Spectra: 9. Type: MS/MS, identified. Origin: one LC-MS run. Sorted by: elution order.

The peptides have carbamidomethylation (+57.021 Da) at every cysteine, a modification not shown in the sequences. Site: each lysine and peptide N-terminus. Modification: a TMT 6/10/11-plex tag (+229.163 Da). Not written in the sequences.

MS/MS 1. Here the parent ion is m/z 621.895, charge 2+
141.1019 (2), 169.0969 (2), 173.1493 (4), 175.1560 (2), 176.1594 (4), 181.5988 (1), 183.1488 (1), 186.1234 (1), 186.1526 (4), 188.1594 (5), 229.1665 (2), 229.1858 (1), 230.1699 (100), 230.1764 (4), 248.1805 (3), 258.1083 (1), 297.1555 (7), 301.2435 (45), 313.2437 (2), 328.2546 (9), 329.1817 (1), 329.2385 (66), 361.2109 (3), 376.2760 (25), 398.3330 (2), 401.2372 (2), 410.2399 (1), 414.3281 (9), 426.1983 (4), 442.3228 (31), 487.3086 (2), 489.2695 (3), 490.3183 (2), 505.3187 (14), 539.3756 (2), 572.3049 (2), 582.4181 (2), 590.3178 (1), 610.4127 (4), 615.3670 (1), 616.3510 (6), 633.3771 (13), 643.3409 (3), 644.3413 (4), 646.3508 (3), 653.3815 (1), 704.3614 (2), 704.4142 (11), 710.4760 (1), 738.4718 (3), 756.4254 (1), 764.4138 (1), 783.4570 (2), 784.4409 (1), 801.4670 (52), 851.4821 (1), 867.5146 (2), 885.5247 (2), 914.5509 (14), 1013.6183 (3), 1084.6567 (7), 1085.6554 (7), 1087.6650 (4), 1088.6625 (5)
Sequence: VLPAQEK, firm, 99%
Identified fragments: 141.1019: int PA-CO | 169.0969: int PA | 230.1699: whole tag | 258.1083: int QE | 297.1555: int PAQ | 301.2435: a(1) | 329.2385: b(1) | 376.2760: y(1) | 401.2372: y(5)^2 | 410.2399: int LPAQ | 414.3281: a(2) | 426.1983: int PAQE | 442.3228: b(2) | 487.3086: y(2)-H2O | 505.3187: y(2) | 539.3756: b(3) | 582.4181: a(4) | 610.4127: b(4) | 615.3670: y(3)-H2O | 616.3510: y(3)-NH3 | 633.3771: y(3) | 704.4142: y(4) | 710.4760: a(5) | 738.4718: b(5) | 783.4570: y(5)-H2O | 784.4409: y(5)-NH3 | 801.4670: y(5) | 867.5146: b(6) | 914.5509: y(6)

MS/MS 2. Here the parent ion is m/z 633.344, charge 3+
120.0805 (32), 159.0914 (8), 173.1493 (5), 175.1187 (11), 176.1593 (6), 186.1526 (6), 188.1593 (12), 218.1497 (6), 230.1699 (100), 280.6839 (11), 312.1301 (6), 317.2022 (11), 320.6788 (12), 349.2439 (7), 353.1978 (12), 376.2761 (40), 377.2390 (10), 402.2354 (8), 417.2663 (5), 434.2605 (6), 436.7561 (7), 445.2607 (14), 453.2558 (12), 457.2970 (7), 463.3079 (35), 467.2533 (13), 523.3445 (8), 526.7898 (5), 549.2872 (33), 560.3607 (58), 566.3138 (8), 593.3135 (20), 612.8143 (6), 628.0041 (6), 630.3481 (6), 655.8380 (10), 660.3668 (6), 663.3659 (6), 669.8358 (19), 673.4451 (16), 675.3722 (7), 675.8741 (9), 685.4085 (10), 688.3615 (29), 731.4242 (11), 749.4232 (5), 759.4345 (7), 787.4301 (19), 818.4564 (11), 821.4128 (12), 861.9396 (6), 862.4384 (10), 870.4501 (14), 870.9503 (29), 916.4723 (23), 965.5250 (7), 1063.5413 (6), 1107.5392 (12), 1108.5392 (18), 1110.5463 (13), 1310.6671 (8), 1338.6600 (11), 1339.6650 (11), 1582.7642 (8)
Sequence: FGDRVEFSGNPSK, firm, 99%
Identified fragments: 120.0805: immonium F | 230.1699: whole tag | 280.6839: y(3)^2 | 349.2439: a(1) | 353.1978: b(4)^2 | 376.2761: y(1) | 377.2390: b(1) | 434.2605: b(2) | 463.3079: y(2) | 467.2533: b(6)^2 | 549.2872: b(3) | 560.3607: y(3) | 612.8143: b(9)^2 | 669.8358: b(10)^2 | 675.3722: y(10)^2 | 675.8741: y(10)^2 iso1 | 688.3615: b(4)-NH3 | 731.4242: y(5) | 787.4301: b(5)-NH3 | 818.4564: y(6) | 916.4723: b(6)-NH3 | 965.5250: y(7) | 1063.5413: b(7)-NH3 | 1310.6671: a(10) | 1338.6600: b(10) | 1339.6650: b(10) iso1

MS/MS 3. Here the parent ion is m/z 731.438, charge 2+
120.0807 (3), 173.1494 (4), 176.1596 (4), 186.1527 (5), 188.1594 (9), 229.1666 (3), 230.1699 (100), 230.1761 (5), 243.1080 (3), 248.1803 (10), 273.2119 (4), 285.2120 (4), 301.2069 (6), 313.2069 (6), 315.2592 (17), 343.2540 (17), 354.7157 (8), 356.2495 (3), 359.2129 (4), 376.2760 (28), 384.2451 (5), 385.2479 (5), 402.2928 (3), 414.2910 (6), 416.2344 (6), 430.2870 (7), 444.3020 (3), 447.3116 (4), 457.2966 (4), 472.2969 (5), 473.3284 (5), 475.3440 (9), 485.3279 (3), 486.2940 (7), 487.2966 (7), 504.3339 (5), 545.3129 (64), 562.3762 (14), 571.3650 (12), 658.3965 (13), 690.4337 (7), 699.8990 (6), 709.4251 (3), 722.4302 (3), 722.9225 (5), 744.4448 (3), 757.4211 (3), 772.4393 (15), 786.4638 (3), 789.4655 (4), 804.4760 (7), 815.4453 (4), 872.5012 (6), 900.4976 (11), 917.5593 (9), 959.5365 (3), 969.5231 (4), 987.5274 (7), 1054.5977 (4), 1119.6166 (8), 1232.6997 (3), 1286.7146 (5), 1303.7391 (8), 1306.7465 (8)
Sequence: LSDINQSVK, firm, 99%
Identified fragments: 230.1699: whole tag | 243.1080: int NQ | 315.2592: a(1) | 343.2540: b(1) | 376.2760: y(1) | 402.2928: a(2) | 430.2870: b(2) | 475.3440: y(2) | 545.3129: b(3) | 562.3762: y(3) | 658.3965: b(4) | 690.4337: y(4) | 722.4302: precursor-H2O^2 | 722.9225: precursor-NH3^2 | 744.4448: a(5) | 772.4393: b(5) | 786.4638: y(5)-H2O | 804.4760: y(5) | 872.5012: a(6) | 900.4976: b(6) | 917.5593: y(6) | 959.5365: a(7) | 969.5231: b(7)-H2O | 987.5274: b(7) | 1119.6166: y(8)

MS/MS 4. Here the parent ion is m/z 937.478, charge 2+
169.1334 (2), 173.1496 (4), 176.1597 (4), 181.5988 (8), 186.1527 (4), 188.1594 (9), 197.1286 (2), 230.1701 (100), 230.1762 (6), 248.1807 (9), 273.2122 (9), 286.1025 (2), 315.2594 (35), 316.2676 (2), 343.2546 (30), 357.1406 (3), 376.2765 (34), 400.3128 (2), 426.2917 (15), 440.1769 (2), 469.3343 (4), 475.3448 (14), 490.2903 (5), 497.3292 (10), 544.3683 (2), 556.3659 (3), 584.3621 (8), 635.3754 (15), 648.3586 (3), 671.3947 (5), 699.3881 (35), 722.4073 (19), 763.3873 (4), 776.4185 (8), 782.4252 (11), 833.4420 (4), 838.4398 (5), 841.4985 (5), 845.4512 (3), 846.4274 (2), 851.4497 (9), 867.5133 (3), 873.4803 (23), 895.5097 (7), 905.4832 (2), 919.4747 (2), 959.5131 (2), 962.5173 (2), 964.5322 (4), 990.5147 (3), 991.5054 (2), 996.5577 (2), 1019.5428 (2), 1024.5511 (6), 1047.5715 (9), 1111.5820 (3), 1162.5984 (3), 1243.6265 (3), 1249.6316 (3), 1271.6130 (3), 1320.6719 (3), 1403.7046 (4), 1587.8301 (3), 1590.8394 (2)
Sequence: LM(+15.99)ASDM(+15.99)IESCVK, firm, 99%
Identified fragments: 230.1701: whole tag | 315.2594: a(1) | 343.2546: b(1) | 376.2765: y(1) | 426.2917: b(2)-CH4SO | 475.3448: y(2) | 490.2903: b(2) | 497.3292: b(3)-CH4SO | 584.3621: b(4)-CH4SO | 635.3754: y(3) | 648.3586: b(4) | 699.3881: b(5)-CH4SO | 722.4073: y(4) | 763.3873: b(5) | 833.4420: y(5)-H2O | 846.4274: b(6)-CH4SO | 851.4497: y(5) | 905.4832: precursor-CH4SO^2 | 959.5131: b(7)-CH4SO | 964.5322: y(6) | 1047.5715: y(7)-CH4SO | 1162.5984: y(8)-CH4SO | 1249.6316: y(9)-CH4SO | 1320.6719: y(10)-CH4SO

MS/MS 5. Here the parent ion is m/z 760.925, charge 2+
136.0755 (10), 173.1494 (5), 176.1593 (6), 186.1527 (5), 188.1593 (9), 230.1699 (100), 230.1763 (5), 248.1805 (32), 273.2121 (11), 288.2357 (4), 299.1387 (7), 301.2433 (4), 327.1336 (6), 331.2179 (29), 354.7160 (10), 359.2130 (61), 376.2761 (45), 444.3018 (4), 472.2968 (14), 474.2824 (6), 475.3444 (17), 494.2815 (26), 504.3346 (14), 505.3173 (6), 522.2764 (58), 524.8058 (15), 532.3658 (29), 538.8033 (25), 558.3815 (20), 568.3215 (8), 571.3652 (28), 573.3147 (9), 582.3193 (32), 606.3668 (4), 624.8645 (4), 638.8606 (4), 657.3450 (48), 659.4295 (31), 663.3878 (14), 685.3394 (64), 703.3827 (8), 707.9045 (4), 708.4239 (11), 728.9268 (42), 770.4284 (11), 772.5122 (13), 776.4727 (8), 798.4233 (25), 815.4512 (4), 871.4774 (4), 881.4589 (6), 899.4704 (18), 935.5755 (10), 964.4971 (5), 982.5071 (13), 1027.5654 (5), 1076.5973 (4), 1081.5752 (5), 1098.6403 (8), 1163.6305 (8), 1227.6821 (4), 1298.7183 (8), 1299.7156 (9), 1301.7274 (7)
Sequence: EYYITM(+15.99)VK, firm, 99%
Identified fragments: 136.0755: immonium Y | 230.1699: whole tag | 331.2179: a(1) | 359.2130: b(1) | 376.2761: y(1) | 475.3444: y(2) | 494.2815: a(2) | 522.2764: b(2) | 558.3815: y(3)-CH4SO | 573.3147: y(7)-NH3^2 | 657.3450: a(3) | 659.4295: y(4)-CH4SO | 685.3394: b(3) | 728.9268: precursor-CH4SO^2 | 770.4284: a(4) | 772.5122: y(5)-CH4SO | 798.4233: b(4) | 871.4774: a(5) | 881.4589: b(5)-H2O | 899.4704: b(5) | 935.5755: y(6)-CH4SO | 982.5071: b(6)-CH4SO | 1081.5752: b(7)-CH4SO | 1098.6403: y(7)-CH4SO

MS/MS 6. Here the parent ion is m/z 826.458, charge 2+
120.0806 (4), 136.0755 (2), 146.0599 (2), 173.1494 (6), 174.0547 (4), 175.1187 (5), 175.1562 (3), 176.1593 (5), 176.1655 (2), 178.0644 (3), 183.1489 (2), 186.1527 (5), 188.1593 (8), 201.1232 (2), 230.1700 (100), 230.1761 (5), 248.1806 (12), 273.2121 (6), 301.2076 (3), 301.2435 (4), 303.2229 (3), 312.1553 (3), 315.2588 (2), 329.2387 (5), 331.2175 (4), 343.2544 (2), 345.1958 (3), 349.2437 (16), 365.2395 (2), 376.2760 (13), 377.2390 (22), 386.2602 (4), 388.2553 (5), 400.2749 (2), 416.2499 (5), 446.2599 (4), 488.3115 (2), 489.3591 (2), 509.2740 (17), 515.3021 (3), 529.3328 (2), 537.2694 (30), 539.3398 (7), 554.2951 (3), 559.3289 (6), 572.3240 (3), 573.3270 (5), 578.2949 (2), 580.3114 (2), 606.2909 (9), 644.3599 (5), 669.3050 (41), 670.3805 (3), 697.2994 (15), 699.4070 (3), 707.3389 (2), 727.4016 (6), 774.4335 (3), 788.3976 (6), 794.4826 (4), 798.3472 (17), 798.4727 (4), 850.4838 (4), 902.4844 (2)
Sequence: WLDGTPVDYK, good, 90%
Identified fragments: 136.0755: immonium Y | 230.1700: whole tag | 376.2760: y(1) | 388.2553: a(1) | 416.2499: b(1) | 529.3328: b(2) | 539.3398: y(2) | 644.3599: b(3) | 850.4838: y(5)

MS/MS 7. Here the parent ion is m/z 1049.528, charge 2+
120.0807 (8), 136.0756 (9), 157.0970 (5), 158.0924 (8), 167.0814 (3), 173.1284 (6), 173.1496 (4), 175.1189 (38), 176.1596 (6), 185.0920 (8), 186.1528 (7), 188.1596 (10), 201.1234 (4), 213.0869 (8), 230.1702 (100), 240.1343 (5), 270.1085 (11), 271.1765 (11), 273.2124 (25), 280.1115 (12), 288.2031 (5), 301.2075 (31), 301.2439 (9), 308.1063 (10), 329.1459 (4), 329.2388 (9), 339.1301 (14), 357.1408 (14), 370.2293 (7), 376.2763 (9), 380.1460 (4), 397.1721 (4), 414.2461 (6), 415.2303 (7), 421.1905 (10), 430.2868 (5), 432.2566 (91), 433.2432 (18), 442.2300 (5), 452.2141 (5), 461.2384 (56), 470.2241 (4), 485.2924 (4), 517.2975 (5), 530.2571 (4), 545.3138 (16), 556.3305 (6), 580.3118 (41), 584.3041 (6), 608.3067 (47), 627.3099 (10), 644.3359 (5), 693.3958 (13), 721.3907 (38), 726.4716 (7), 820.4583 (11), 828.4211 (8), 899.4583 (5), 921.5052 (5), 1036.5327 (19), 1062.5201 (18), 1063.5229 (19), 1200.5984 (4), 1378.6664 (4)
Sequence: ACFLVTDYAPSPDGSIR, firm, 99%
Identified fragments: 120.0807: immonium F | 136.0756: immonium Y | 157.0970: int PS-CO | 158.0924: y(1)-NH3 | 167.0814: int PS-H2O | 173.1284: int VT-CO | 175.1189: y(1) | 185.0920: int PS | 201.1234: int VT | 213.0869: int PD | 230.1702: whole tag | 270.1085: int PDG | 271.1765: y(2)-NH3 | 273.2124: a(1) | 280.1115: int CF-CO | 288.2031: y(2) | 301.2075: b(1) | 308.1063: int CF | 357.1408: int SPDG | 380.1460: int TDY | 397.1721: int PSPD | 414.2461: y(4)-H2O | 415.2303: y(4)-NH3 | 421.1905: int CFL | 432.2566: y(4) | 433.2432: a(2) | 461.2384: b(2) | 470.2241: int PDGSI | 530.2571: y(5)-NH3 | 580.3118: a(3) | 608.3067: b(3) | 627.3099: y(6)-NH3 | 644.3359: y(6) | 693.3958: a(4) | 721.3907: b(4) | 820.4583: b(5) | 828.4211: y(8) | 899.4583: y(9) | 921.5052: b(6) | 1036.5327: b(7) | 1062.5201: y(10) | 1063.5229: y(10) iso1

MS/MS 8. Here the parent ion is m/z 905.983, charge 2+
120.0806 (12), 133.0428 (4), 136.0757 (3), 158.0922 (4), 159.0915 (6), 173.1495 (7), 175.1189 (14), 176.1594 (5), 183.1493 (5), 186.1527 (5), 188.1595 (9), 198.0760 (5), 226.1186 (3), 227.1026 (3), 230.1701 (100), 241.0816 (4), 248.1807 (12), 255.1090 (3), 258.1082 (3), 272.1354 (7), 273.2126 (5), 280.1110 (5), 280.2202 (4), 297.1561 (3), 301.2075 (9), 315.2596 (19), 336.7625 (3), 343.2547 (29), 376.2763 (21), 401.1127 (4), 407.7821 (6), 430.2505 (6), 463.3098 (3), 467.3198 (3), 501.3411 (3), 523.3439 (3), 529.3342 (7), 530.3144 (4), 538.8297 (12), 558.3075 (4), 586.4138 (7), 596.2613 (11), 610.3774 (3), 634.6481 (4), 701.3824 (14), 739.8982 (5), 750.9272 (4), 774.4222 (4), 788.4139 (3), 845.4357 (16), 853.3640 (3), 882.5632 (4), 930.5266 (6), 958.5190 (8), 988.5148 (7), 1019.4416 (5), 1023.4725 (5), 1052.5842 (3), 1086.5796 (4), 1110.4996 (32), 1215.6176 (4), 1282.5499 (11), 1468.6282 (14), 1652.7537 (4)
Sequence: AEQWCDVGIFK, good, 90%
Identified fragments: 120.0806: immonium F | 133.0428: immonium C(cam) | 159.0915: immonium W | 230.1701: whole tag | 273.2126: a(1) | 301.2075: b(1) | 376.2763: y(1) | 430.2505: b(2) | 523.3439: y(2) | 530.3144: a(3) | 558.3075: b(3) | 1019.4416: b(6)

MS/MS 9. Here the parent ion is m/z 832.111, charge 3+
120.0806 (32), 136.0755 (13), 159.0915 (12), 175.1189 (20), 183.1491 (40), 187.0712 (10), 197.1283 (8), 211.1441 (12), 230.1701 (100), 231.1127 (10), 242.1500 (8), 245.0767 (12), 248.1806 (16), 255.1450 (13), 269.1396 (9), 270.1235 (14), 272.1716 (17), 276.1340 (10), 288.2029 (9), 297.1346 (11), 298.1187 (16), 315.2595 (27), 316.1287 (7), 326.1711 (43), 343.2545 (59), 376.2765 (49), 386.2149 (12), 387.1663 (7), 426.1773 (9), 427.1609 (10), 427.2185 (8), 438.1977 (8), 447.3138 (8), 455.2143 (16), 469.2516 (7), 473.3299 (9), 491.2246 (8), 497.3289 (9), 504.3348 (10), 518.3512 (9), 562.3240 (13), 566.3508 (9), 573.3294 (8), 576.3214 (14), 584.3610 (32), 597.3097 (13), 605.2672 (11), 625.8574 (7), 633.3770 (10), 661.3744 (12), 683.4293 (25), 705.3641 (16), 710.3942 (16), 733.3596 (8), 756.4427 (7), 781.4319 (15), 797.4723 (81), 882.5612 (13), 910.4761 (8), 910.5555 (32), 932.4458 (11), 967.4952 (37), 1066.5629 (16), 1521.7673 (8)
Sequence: IPGSVNIPLDEVGEALQM(+15.99)NPR, good, 90%
Identified fragments: 175.1189: y(1) | 230.1701: whole tag | 255.1450: y(2)-NH3 | 272.1716: y(2) | 315.2595: a(1) | 326.1711: int PLD | 343.2545: b(1) | 386.2149: y(3) | 455.2143: int PLDE | 469.2516: y(4)-CH4SO | 497.3289: b(3) | 566.3508: b(4)-H2O | 584.3610: b(4) | 597.3097: y(5)-CH4SO | 683.4293: b(5) | 710.3942: y(6)-CH4SO | 781.4319: y(7)-CH4SO | 797.4723: b(6) | 882.5612: a(7) | 910.4761: y(8)-CH4SO | 910.5555: b(7) | 967.4952: y(9)-CH4SO | 1066.5629: y(10)-CH4SO

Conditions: The sample was prepared from Rattus norvegicus. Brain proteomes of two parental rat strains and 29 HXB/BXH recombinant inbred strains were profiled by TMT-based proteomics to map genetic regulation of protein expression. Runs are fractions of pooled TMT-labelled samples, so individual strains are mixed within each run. Sample details: material: whole brain. Protease used: trypsin. MS instrument: Orbitrap Fusion | fragmentation: HCD.